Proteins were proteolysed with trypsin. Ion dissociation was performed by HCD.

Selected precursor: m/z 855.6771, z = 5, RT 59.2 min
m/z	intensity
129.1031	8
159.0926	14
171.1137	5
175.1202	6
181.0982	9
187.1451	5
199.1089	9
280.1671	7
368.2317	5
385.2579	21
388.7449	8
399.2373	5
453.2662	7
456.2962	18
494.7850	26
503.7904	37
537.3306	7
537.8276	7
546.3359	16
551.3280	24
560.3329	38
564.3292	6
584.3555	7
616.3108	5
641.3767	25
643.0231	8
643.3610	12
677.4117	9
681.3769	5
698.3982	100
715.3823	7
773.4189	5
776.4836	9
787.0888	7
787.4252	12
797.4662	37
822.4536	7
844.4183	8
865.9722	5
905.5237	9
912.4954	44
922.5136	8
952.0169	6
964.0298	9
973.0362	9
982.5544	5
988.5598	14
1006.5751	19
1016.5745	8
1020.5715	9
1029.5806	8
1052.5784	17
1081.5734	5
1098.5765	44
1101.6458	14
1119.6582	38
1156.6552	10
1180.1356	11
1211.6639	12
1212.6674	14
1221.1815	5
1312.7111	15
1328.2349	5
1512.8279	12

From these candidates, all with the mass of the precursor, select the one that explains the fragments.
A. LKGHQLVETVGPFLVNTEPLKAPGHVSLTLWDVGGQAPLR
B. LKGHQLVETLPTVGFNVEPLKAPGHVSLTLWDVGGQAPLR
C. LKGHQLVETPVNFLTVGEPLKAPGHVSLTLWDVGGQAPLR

B. Looking at matched b and y ions, we get 24 for A, 27 for B and 24 for C.

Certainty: 99%
Ions assigned: 175.1202 -> y1 +R, 385.2579 -> y3 +PL, 456.2962 -> y4 +A, 584.3555 -> y5 +Q, 641.3767 -> y6 +G, 698.3982 -> y7 +G, 797.4662 -> y8 +V, 399.2373 -> y8++, 912.4954 -> y9 +D, 1098.5765 -> y10 +W, 1211.6639 -> y11 +L, 1312.7111 -> y12 +T, 1512.8279 -> y14 +SL, 952.0169 -> y18++, 1156.6552 -> y22++, 1221.1815 -> y23++ +E, 1052.5784 -> y30+++, 564.3292 -> b5, 677.4117 -> b6 +L, 776.4836 -> b7 +V, 388.7449 -> b7++, 905.5237 -> b8 +E, 453.2662 -> b8++, 1006.5751 -> b9 +T, 503.7904 -> b9++, 1119.6582 -> b10 +L, 560.3329 -> b10++, 368.2317 -> y3-NH3, 681.3769 -> y7-NH3, 865.9722 -> y16-H2O++, 1212.6674 -> y23-NH3++, 988.5598 -> b9-H2O, 494.7850 -> b9-H2O++, 1101.6458 -> b10-H2O, 551.3280 -> b10-H2O++, 973.0362 -> b18-H2O++, 171.1137 -> internal PT-CO, 181.0982 -> internal PT-H2O, 199.1089 -> internal PT, 616.3108 -> internal PTVGFN, 159.0926 -> immonium W